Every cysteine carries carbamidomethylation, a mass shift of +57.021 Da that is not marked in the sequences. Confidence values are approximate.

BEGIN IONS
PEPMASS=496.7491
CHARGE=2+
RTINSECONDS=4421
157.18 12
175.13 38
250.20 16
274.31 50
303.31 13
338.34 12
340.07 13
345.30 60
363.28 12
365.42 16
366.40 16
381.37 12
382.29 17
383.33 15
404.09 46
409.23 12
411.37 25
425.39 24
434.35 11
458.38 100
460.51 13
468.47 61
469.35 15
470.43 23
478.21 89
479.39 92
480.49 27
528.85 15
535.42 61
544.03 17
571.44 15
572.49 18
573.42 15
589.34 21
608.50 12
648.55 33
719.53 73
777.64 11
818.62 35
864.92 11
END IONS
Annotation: 535.42 [y4+], 648.55 [y5+ +L], 719.53 [y6+ +A], 818.62 [y7+ +V], 175.13 [b1+ +[Carbamyl]-M], 274.31 [b2+ +V], 345.30 [b3+ +A], 458.38 [b4+ +L], 589.34 [b5+ +M], 571.44 [b5-H2O+]
First choice: [Carbamyl]-MVALMQEK (75%)

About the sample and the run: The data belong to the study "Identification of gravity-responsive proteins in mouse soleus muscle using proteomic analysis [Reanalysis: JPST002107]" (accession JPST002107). The sample derives from Mus musculus. Proteolytic enzyme: trypsin. The spectra come from LTQ Orbitrap Elite, and fragmentation was by CID. MS2 resolution: low (0.5 m/z tolerance).